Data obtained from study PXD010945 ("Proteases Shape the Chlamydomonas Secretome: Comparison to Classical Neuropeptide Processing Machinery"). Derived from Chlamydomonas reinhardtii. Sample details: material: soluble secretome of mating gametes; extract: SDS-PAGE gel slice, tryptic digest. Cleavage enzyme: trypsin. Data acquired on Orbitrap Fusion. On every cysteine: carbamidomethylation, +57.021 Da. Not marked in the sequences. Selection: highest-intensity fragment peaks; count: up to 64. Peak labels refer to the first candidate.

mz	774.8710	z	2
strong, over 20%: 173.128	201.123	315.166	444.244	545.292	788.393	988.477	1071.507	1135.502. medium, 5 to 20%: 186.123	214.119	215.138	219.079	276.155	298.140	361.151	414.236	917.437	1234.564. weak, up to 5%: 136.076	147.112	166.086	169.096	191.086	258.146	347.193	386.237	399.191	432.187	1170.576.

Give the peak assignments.
y1+ +K 147.112
y2+ +E 276.155
y3+ +A 347.193
y4+ +P 444.244
y5+ +T 545.292
y7+ +GW 788.393
y8+ +E 917.437
y9+ +A 988.477
y10+ +M(ox) 1135.502
y11+ +V 1234.564
b2+ +SI 201.123
b3+ +N 315.166
b4+ +V 414.236
y2-H2O+ 258.146
y10-CH4SO+ 1071.507
y11-CH4SO+ 1170.576
b3-NH3+ 298.140
a2+ 173.128
a4+ 386.237
internal-PA 169.096
internal-NV-CO 186.123
internal-M(ox)A-CO 191.086
internal-NV 214.119
internal-M(ox)A 219.079
internal-NVM(ox) 361.151
internal-NVM(ox)A 432.187

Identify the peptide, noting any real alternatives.
#1 SINVM(ox)AEGWTPAEK (very strong, 99%)